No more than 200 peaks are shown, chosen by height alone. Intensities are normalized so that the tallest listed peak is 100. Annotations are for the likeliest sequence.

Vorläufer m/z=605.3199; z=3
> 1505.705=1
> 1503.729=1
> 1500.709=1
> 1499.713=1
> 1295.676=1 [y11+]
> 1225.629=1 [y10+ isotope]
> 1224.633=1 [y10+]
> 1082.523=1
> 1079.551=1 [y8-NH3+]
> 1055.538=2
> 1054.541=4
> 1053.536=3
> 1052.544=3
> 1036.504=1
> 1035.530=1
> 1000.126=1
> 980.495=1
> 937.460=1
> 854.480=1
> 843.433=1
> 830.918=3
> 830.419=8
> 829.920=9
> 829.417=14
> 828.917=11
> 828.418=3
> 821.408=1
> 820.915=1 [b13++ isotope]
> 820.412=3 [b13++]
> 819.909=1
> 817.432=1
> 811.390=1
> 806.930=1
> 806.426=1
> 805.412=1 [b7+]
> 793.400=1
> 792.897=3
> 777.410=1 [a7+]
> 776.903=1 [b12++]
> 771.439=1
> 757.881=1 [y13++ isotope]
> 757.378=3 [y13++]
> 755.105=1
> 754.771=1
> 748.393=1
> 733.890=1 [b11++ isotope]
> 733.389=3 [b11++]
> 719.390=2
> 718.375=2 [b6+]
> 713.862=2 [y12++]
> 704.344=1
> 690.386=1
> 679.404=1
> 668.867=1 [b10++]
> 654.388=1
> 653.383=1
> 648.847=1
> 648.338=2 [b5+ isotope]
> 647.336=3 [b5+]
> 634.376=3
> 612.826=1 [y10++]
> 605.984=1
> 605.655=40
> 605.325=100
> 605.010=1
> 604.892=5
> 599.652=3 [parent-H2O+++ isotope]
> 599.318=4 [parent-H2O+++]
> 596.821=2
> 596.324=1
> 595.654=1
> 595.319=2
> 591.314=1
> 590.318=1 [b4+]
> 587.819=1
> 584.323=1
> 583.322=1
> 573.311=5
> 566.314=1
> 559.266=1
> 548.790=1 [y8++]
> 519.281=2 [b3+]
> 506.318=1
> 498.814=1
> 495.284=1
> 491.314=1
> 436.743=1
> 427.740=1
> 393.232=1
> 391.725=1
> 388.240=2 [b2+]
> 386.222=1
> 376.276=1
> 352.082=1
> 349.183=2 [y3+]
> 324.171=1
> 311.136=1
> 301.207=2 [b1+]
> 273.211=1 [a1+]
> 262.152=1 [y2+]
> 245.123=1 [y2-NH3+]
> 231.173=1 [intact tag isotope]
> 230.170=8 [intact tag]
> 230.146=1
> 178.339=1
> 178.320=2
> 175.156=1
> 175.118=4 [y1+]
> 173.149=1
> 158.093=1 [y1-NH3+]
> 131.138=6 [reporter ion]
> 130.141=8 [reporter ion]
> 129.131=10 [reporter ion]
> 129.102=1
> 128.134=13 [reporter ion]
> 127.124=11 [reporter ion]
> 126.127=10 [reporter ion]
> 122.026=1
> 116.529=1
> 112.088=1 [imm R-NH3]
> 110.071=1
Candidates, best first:
1. (tmt)-ASMAGASSSK(tmt)ESSR, probability 0.99
Elemental formula: C67[13C]8H130N20[15N]2O27S
Theoretical neutral mass: 1812.9406 Da
Cleavages seen: 11 of 13
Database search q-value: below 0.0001
Protein's organism: Homo sapiens
Neutral mass: 1812.938 Da
Order taken from the database: S8-K10

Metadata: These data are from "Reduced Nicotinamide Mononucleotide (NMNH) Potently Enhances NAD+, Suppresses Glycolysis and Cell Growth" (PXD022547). Sample source (organism): Homo sapiens. Sample details: material: cultured cells. The protease here was trypsin. Fragmentation by HCD; spectra measured on Orbitrap Fusion Lumos.